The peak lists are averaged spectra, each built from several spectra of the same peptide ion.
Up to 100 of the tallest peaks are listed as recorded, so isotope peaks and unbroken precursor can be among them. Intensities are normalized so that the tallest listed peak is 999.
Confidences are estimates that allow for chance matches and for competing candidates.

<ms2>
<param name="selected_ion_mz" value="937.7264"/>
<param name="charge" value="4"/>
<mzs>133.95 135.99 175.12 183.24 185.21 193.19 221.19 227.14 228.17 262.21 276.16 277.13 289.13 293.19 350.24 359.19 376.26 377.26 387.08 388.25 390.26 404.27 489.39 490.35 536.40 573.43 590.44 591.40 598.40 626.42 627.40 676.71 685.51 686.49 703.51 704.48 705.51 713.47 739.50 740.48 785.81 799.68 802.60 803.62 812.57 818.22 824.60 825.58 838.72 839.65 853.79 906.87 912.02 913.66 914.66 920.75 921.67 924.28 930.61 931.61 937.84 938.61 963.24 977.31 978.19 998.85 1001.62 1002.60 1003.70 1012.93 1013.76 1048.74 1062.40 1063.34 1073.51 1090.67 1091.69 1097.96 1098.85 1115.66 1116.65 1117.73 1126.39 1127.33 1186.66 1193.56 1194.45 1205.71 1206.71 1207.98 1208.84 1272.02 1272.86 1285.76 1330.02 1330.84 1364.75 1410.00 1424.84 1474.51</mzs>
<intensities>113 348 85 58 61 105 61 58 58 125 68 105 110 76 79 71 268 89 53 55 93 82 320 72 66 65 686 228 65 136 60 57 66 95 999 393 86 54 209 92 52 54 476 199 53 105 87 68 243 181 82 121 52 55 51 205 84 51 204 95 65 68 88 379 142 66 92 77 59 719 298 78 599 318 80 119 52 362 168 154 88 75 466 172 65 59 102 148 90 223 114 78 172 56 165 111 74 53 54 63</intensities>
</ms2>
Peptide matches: {"FEIVHLVYNPLVDHYLAVAGYEDC(+57.02)QVLTLNSR": "99%"}
Chemical formula: C171H259N43O50S | Share of listed intensity explained: 66% | Backbone bonds with an ion: 24 of 31
Peak labels:
175.12  y1
262.21  y2
376.26  y3
590.44  y5
703.51  y6
802.60  y7
930.61  y8
1090.67  y9
1205.71  y10
277.13  b2
390.26  b3
626.42  b5
739.50  b6
838.72  b7
1001.62  b8
1115.66  b9
1424.84  b12
920.75  b15²⁺
977.31  b16²⁺
1012.93  b17²⁺
1062.40  b18²⁺
1097.96  b19²⁺
1126.39  b20²⁺
1207.98  b21²⁺
1330.02  b23²⁺
1410.00  b24²⁺
359.19  y3-NH3
573.43  y5-NH3
685.51  y6-H2O
686.49  y6-NH3
913.66  y8-NH3
489.39  y4 or b4
135.99  immonium Y
377.26  y3+i
591.40  y5+i
627.40  b5+i
704.48  y6+i
740.48  b6+i
803.62  y7+i
931.61  y8+i
1091.69  y9+i
1116.65  b9+i
1206.71  y10+i

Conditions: Species: Zea mays. Fragmentation type: HCD. Fragment m/z values are accurate only to about 0.5.